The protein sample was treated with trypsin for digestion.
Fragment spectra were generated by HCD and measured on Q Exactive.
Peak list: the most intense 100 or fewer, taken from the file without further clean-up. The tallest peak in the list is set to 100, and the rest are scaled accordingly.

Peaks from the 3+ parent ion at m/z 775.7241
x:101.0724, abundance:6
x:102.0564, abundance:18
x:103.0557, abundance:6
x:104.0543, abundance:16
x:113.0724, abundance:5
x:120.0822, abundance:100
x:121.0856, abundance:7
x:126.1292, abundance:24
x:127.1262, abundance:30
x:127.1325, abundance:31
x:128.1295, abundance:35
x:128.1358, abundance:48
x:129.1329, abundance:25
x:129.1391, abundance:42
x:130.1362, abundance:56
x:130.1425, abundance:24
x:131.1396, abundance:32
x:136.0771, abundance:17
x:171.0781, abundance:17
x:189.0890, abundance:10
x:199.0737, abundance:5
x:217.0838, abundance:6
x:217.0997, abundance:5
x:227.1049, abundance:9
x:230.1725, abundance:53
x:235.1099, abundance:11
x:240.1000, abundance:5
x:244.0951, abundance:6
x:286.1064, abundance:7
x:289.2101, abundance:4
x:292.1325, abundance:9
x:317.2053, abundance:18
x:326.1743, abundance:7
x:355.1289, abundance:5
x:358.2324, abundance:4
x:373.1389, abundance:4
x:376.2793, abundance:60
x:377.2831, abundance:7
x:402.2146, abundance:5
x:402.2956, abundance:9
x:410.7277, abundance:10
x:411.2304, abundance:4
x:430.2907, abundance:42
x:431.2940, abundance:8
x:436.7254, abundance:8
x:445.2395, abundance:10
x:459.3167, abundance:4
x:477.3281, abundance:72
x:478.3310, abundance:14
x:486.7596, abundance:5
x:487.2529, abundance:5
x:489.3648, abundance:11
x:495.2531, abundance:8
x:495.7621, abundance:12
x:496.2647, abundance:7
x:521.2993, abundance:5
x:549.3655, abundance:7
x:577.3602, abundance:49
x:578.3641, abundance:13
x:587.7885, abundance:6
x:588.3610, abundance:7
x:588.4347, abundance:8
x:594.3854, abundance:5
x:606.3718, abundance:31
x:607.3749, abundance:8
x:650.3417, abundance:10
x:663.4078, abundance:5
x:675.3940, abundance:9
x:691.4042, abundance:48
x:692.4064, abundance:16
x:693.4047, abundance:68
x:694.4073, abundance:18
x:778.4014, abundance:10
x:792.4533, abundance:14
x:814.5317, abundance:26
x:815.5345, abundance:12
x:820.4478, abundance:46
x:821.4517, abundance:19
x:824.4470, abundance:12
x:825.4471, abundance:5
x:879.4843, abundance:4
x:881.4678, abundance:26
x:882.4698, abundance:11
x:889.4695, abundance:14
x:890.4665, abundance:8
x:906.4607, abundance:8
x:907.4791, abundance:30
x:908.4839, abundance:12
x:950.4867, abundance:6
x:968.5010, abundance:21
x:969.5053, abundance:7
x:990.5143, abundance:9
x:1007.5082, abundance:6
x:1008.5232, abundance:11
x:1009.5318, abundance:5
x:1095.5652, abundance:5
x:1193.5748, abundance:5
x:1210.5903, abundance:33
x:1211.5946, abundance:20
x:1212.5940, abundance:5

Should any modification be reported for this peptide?
Yes, namely a TMT 6/10/11-plex tag on the N-terminus and a TMT 6/10/11-plex tag on K17.

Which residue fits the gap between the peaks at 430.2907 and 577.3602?
A gap of 147.0695 fits phenylalanine (F), residue mass 147.0684.

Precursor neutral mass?
2324.150 Da; that is (m/z − 1.00728) times 3.

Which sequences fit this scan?
(tmt)-SLFNESTSDFSGMSETK(tmt) (firm, 99%)

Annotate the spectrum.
[(376.2793, "y1"), (477.3281, "y2"), (606.3718, "y3"), (693.4047, "y4"), (824.4470, "y5"), (881.4678, "y6"), (968.5010, "y7"), (317.2053, "b1"), (430.2907, "b2"), (577.3602, "b3"), (691.4042, "b4"), (820.4478, "b5"), (907.4791, "b6"), (1008.5232, "b7"), (1095.5652, "b8"), (1210.5903, "b9"), (459.3167, "y2-H2O"), (588.3610, "y3-H2O"), (675.3940, "y4-H2O"), (950.4867, "y7-H2O"), (889.4695, "b6-H2O"), (990.5143, "b7-H2O"), (289.2101, "a1"), (402.2956, "a2"), (549.3655, "a3"), (663.4078, "a4"), (792.4533, "a5"), (879.4843, "a6"), (171.0781, "int ST-H2O"), (189.0890, "int ST"), (199.0737, "int ES-H2O"), (217.0838, "int ES"), (217.0997, "int FS-H2O"), (235.1099, "int FS"), (244.0951, "int NE"), (292.1325, "int FSG"), (102.0564, "imm. E"), (104.0543, "imm. M"), (120.0822, "imm. F"), (230.1725, "intact tag"), (126.1292, "reporter"), (127.1262, "reporter"), (127.1325, "reporter"), (128.1295, "reporter"), (128.1358, "reporter"), (129.1329, "reporter"), (129.1391, "reporter"), (130.1362, "reporter"), (130.1425, "reporter"), (131.1396, "reporter"), (121.0856, "imm. F 13C"), (377.2831, "y1 13C"), (431.2940, "b2 13C"), (478.3310, "y2 13C"), (578.3641, "b3 13C"), (607.3749, "y3 13C"), (692.4064, "b4 13C"), (694.4073, "y4 13C"), (821.4517, "b5 13C"), (825.4471, "y5 13C"), (882.4698, "y6 13C"), (890.4665, "b6-H2O 13C"), (908.4839, "b6 13C"), (969.5053, "y7 13C"), (1009.5318, "b7 13C"), (1211.5946, "b9 13C"), (1212.5940, "b9 13C2")]